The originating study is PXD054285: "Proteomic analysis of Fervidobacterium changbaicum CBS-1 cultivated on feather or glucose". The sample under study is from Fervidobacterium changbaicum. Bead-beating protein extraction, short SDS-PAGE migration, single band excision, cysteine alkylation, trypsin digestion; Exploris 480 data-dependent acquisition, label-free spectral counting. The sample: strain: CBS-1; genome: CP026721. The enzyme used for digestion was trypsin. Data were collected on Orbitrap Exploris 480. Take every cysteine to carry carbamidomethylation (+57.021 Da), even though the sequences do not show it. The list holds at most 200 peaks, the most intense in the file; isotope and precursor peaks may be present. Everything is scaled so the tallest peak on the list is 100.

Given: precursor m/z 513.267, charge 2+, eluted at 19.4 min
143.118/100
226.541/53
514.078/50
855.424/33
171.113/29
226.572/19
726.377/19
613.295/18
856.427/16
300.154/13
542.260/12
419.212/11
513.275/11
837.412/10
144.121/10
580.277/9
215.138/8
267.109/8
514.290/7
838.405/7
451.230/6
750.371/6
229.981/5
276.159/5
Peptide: GIELAHEEK (99%)
PTMs: none
Share of listed intensity explained: 65%
Bonds covered: 5 of 8
Peak assignments: a2 143.118, a2 M+1 144.121, b2 171.113, int(HE) 267.109, y2 276.159, b3 300.154, y7-H2O^2 419.212, int(ELAH) 451.230, y4 542.260, y5 613.295, y6 726.377, b7 750.371, y7-H2O 837.412, y7-NH3 838.405, y7 855.424, y7 M+1 856.427